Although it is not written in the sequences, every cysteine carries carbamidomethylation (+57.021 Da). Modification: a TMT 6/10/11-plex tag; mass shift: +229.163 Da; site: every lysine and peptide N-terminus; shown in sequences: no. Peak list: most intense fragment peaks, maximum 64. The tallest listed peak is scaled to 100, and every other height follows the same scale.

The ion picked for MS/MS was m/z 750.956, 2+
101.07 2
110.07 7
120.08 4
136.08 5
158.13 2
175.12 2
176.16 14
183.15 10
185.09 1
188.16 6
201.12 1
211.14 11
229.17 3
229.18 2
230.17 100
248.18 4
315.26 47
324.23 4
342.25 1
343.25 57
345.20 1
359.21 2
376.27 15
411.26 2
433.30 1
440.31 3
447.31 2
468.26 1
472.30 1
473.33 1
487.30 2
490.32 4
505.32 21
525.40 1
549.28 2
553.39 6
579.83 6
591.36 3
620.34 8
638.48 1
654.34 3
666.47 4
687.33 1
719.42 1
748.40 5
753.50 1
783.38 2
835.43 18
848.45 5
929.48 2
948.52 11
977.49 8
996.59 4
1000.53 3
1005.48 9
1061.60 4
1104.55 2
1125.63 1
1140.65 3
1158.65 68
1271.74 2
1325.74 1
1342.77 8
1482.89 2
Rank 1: IPLLSQDEK [99%]
Monoisotopic mass: 1499.8965 Da; Share of listed intensity explained: 78%; Backbone bonds with an ion: 8 of 8; Source protein: creatine kinase (cytoplasmic creatine kinase, A7RQU9); Residues: 295-303; Protein's organism: Nematostella vectensis; Observed mass: 1499.897 Da; Order not fixed by the main ion series: none
Marked peaks: 101.07 -> imm(Q), 183.15 -> internal PL-CO, 201.12 -> internal LS, 211.14 -> internal PL, 230.17 -> cleaved tag, 315.26 -> a1, 324.23 -> internal PLL, 343.25 -> b1, 376.27 -> y1, 411.26 -> internal PLLS, 440.31 -> b2, 487.30 -> y2-H2O, 505.32 -> y2, 525.40 -> a3, 553.39 -> b3, 579.83 -> y8++, 620.34 -> y3, 638.48 -> a4, 654.34 -> internal PLLSQD, 666.47 -> b4, 748.40 -> y4, 753.50 -> b5, 835.43 -> y5, 948.52 -> y6, 996.59 -> b7, 1061.60 -> y7, 1125.63 -> b8, 1140.65 -> y8-H2O, 1158.65 -> y8

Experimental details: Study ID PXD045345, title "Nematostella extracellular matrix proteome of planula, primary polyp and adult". The sample analysed here came from Nematostella vectensis. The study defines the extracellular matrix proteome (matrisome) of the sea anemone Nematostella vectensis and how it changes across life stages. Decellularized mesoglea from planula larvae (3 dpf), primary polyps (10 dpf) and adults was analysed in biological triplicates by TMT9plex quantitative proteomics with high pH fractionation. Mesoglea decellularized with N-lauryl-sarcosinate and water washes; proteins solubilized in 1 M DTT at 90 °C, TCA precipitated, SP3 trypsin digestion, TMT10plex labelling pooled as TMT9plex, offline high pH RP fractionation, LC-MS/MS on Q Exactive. Experimental condition: material: decellularized mesoglea (extracellular matrix). The protein sample was treated with trypsin for digestion. Recorded on Q Exactive.